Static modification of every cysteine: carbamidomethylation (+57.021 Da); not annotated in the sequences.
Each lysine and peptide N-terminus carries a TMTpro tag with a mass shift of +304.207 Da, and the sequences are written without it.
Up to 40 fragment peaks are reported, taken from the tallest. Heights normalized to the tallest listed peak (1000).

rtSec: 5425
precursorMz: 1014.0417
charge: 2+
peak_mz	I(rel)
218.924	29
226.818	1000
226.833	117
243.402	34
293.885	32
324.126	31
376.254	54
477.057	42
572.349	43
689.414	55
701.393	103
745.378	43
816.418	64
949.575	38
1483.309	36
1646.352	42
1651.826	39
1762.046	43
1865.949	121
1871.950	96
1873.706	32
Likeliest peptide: ALAEFLFDDEQAVVR
Probability: 0.90
Alternative assignments: none found
Modified residues: only the fixed ones
Calculated monoisotopic mass: 2026.0696 Da
Error: -0.4 ppm
Share of listed intensity explained: 19%
Backbone bonds with an ion: 6 of 14
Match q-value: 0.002
Source protein: Chaperone protein ClpB (clpB, Q6MIV0)
Position in protein: 619-633
Taxon: Bdellovibrio bacteriovorus
Observed mass: 2026.069 Da
Annotation:
  572.349 y5+
  701.393 y6+
  816.418 y7+
  1651.826 y14+
  376.254 b1+
  689.414 b4+
  949.575 b6+

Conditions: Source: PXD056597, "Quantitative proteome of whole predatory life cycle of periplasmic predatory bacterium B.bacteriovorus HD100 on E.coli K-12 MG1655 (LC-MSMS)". The sample was prepared from Bdellovibrio bacteriovorus HD100. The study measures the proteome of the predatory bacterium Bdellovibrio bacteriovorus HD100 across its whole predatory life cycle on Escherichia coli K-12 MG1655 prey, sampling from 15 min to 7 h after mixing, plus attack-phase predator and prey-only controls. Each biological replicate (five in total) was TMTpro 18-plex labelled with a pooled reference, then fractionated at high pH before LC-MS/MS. Conditions of this sample: strain: HD100 and K-12 MG1655; material: cell pellet; genotype: wild type; medium: Ca/HEPES buffer. The protease used was trypsin. Spectrometer: Orbitrap Fusion Lumos.